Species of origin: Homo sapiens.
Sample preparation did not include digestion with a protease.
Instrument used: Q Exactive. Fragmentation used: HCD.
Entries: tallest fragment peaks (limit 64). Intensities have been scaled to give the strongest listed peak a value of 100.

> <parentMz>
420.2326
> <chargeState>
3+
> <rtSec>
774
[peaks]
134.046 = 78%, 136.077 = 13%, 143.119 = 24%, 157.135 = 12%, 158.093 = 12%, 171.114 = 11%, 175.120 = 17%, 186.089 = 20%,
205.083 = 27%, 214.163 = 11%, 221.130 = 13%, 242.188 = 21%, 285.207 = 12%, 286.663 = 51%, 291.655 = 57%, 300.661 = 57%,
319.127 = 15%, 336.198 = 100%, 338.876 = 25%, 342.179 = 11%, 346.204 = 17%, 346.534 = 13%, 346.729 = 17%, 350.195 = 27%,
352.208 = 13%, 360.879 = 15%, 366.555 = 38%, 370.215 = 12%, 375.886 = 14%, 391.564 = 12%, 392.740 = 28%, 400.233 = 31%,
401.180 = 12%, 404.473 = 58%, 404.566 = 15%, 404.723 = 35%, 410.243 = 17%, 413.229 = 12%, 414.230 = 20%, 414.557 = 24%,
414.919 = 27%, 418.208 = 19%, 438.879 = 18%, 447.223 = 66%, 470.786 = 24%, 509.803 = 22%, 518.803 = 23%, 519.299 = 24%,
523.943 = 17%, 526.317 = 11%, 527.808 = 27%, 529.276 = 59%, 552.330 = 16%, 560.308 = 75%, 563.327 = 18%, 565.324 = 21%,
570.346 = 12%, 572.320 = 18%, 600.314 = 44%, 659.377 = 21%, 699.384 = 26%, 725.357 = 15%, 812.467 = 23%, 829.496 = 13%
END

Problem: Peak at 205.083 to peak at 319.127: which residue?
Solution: Delta = 114.044; match: asparagine (N) (residue mass 114.043).

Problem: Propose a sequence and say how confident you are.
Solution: [Acetyl]-SDRKAVIKNAD, confident

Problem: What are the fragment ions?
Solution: y1 at 134.046, y2 at 205.083, y3 at 319.127, y4 at 447.223, y5 at 560.308, y6 at 659.377, y9^3+ at 338.876, y10^2+ at 565.324, b3 at 401.180, b4 at 529.276, b5 at 600.314, b5^2+ at 300.661, b6 at 699.384, b6^2+ at 350.195, b7 at 812.467, b8^2+ at 470.786, b9^2+ at 527.808, b10^2+ at 563.327, b5-H2O^2+ at 291.655, b9-H2O^2+ at 518.803, b9-NH3^2+ at 519.299, a5 at 572.320, parent-H2O^3+ at 414.230, parent-NH3^3+ at 414.557, int AV-CO at 143.119, int NA-CO at 158.093, int AV at 171.114, int NA at 186.089, int IK at 242.188, int RK at 285.207, int DRK at 400.233